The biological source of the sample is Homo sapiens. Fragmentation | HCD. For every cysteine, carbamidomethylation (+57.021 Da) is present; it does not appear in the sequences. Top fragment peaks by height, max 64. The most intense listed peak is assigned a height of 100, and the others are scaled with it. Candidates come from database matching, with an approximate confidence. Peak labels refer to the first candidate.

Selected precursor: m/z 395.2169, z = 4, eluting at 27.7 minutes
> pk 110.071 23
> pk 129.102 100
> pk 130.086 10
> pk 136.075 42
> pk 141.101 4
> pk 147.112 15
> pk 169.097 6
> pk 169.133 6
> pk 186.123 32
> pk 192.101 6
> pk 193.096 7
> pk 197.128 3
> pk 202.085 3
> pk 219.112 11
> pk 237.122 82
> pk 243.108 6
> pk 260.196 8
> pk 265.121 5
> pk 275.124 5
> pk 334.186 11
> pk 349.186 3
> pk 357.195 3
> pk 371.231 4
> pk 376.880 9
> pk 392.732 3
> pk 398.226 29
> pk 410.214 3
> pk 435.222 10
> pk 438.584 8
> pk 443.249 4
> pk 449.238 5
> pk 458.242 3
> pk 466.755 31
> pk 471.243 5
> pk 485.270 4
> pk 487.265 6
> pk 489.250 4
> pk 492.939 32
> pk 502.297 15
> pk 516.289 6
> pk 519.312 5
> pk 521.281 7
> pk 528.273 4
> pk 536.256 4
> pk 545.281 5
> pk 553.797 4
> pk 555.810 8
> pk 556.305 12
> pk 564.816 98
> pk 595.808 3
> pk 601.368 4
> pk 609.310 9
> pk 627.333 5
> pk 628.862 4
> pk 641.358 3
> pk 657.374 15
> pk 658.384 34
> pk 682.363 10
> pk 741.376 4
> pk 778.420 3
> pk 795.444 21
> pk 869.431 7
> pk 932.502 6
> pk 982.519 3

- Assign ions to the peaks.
  imm(H) = 110.071, y1-H2O = 129.102, y1-NH3 = 130.086, imm(Y) = 136.075, y1 = 147.112, int. PV-CO = 169.133, int. GK = 186.123, int. PV = 197.128, a2 = 237.122, int. NQ = 243.108, y2 = 260.196, b2 = 265.121, int. HH = 275.124, int. PVH = 334.186, int. YGK = 349.186, y3-NH3 = 371.231, y10^3 = 376.880, y7^2 = 398.226, y12^3 = 438.584, y8-NH3^2 = 458.242, y8^2 = 466.755, int. PVHH = 471.243, y4-NH3 = 485.270, b9^2 = 489.250, y13^3 = 492.939, y4 = 502.297, y9^2 = 516.289, y10-NH3^2 = 556.305, y10^2 = 564.816, b11^2 = 595.808, y5 = 601.368, int. PVHHGV = 627.333, y11^2 = 628.862, y6-NH3 = 641.358, y12^2 = 657.374, y6 = 658.384, y7-NH3 = 778.420, y7 = 795.444, y8 = 932.502

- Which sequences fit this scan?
  TYGKPVHHGVNQLK (secure, 99%)

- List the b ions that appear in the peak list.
  b2, b9 and b11.

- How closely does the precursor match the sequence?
  Computed m/z 395.2191, giving -5.6 ppm error.

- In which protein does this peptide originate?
  Large ribosomal subunit protein eL15 (RPL15, P61313), residues 80 to 93.